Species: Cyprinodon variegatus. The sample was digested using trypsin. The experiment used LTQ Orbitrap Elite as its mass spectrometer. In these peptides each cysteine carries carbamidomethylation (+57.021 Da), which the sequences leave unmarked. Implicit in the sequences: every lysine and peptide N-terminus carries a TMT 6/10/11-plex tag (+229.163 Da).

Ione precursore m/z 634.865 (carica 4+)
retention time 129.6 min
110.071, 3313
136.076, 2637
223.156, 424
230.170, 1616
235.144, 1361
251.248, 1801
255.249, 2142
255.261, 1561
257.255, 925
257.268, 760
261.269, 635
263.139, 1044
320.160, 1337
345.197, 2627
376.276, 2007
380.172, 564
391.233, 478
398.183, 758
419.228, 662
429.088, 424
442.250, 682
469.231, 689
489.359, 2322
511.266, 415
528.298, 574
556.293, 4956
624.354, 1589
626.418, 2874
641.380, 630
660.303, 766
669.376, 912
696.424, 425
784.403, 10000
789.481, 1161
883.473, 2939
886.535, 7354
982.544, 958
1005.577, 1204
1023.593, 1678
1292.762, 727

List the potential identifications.
1) DPNIDVVYVGVIHPYHLK 0.99

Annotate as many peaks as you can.
y1 at 376.276; y2 at 489.359; y3 at 626.418; y4 at 789.481; y5 at 886.535; y6 at 1023.593; y9 at 1292.762; y10 2+ at 696.424; b1 at 345.197; b2 at 442.250; b3 at 556.293; b4 at 669.376; b5 at 784.403; b6 at 883.473; b7 at 982.544; a3 at 528.298; a4 at 641.380; int VY-CO at 235.144; int VY at 263.139; int YVG at 320.160; int HPY at 398.183; int VYVG at 419.228; int IHPY at 511.266; imm(H) at 110.071; imm(Y) at 136.076; whole tag at 230.170

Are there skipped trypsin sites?
There are none.